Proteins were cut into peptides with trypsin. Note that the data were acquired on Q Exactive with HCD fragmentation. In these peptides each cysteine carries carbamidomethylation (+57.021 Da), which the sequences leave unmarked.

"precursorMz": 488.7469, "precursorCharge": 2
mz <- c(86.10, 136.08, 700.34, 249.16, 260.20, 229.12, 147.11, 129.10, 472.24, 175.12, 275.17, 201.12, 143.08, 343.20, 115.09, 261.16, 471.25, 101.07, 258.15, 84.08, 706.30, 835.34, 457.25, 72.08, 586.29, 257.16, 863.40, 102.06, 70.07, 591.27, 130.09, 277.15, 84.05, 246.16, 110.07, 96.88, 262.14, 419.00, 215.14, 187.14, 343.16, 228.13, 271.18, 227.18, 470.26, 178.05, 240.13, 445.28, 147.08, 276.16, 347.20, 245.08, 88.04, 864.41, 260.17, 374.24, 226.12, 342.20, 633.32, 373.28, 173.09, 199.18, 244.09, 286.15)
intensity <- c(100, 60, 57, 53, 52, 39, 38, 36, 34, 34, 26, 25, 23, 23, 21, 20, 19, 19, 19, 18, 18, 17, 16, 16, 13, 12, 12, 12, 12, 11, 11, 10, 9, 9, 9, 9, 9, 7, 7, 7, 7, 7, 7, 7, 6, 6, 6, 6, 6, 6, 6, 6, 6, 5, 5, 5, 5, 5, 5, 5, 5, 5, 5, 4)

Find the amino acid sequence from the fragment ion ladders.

Precursor m/z 488.7469 at 2+ works out to 975.479 Da neutral mass.

y ions in order from the C-terminus, measured from water plus a proton (19.018):
y1 175.12: +156.10 = R
y2 246.16: +71.04 = A
y3 343.20: +97.04 = P
y4 457.25: +114.05 = N
y5 586.29: +129.04 = E
y6 700.34: +114.05 = N
y7 863.40: +163.06 = Y
From: last y ion; to: whole peptide (MH+); difference: 113.09 = L/I

We match the spectrum to LYNENPAR, calculated mass 975.477 Da. The masses do not tell L from I, so that choice is not read from the ladders.

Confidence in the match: high
Interpreted peaks: [(175.12, "y1"), (246.16, "y2"), (343.20, "y3"), (457.25, "y4"), (586.29, "y5"), (700.34, "y6"), (863.40, "y7"), (277.15, "b2"), (249.16, "a2"), (70.07, "Imm-P"), (84.05, "Imm-E-H2O"), (86.10, "Imm-L/I"), (102.06, "Imm-E"), (136.08, "Imm-Y")]